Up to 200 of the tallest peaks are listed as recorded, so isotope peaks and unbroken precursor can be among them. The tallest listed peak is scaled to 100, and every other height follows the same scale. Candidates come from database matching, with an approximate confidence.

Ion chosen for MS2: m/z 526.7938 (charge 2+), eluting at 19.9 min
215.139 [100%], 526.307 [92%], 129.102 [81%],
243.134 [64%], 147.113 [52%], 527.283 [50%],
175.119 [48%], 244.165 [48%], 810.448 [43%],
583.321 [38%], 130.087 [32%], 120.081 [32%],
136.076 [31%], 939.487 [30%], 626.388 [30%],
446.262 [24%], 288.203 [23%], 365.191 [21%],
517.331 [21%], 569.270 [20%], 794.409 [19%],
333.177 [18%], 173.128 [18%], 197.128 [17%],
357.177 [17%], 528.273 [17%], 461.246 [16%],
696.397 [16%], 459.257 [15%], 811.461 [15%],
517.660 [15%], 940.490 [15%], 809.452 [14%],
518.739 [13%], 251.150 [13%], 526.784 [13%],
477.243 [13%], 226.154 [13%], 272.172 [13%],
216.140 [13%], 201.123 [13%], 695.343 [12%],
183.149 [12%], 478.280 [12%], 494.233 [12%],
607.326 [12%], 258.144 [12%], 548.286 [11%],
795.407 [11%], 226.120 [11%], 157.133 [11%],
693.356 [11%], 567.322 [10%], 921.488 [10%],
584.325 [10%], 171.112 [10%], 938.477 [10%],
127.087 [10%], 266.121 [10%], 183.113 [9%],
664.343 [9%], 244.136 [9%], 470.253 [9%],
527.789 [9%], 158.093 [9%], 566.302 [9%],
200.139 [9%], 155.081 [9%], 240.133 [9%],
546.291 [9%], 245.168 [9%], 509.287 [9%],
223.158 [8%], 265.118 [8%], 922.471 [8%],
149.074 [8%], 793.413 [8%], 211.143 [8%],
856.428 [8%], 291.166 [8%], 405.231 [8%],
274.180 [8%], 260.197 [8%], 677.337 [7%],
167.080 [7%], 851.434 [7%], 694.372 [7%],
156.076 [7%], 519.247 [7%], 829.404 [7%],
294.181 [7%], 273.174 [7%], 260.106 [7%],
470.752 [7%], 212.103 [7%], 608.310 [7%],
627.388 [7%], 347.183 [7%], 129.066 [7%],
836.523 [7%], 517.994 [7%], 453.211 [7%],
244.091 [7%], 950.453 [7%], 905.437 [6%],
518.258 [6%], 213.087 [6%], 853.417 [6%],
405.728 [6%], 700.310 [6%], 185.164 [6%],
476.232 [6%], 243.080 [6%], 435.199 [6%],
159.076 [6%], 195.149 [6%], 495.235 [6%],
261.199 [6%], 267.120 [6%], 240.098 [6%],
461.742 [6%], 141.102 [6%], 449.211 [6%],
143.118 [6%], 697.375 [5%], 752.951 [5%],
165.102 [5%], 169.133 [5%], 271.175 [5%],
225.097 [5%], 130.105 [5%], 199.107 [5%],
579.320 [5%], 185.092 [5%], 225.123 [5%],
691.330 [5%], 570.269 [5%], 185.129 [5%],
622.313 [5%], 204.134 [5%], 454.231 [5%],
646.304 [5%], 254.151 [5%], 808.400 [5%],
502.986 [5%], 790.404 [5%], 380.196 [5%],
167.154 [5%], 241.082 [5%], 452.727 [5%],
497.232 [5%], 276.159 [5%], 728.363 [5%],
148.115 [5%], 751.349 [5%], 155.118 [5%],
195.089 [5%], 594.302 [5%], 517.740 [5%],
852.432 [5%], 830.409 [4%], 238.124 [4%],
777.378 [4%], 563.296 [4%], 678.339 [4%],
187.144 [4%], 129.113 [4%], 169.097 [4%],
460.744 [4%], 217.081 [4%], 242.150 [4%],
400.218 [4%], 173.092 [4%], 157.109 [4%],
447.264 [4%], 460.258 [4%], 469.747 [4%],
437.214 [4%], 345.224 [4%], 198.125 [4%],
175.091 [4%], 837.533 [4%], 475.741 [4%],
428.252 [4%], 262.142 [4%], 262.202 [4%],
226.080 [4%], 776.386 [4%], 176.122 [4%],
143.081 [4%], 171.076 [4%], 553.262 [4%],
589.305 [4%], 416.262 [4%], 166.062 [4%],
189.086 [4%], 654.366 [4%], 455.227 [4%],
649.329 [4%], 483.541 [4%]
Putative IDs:
#1 IENIHIGEK (prob. 0.99)
PTMs: none | Share of listed intensity explained: 32%
Annotation: y1-H2O = 129.102, y1-NH3 = 130.087, y1-H2O iso1 = 130.105, y1 = 147.113, y1 iso1 = 148.115, a2 = 215.139, a2 iso1 = 216.140, b2-H2O = 225.123, b2 = 243.134, b2 iso1 = 244.136, y2-H2O = 258.144, y2 = 276.159, y3 = 333.177, b3 = 357.177, int(NIH) = 365.191, y4-H2O = 428.252, int(HIGE) = 437.214, y4 = 446.262, y4 iso1 = 447.264, y8-H2O^2+ = 461.246, int(NIHI) = 478.280, int(ENIH) = 494.233, int(ENIH) iso1 = 495.235, y5 = 583.321, y5 iso1 = 584.325, b5-H2O = 589.305, b5 = 607.326, y6 = 696.397, y7-NH3 = 793.413, y7 = 810.448, y8-H2O = 921.488, y8-NH3 = 922.471, y8 = 939.487, y8 iso1 = 940.490

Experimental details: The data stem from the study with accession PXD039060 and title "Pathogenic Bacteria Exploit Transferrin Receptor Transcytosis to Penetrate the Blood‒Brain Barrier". Material from Homo sapiens was analysed. The sample: strain: HBMEC (human brain microvascular endothelial cells). Enzyme used for proteolysis: trypsin. Acquisition details: instrument Q Exactive HF, fragmentation HCD.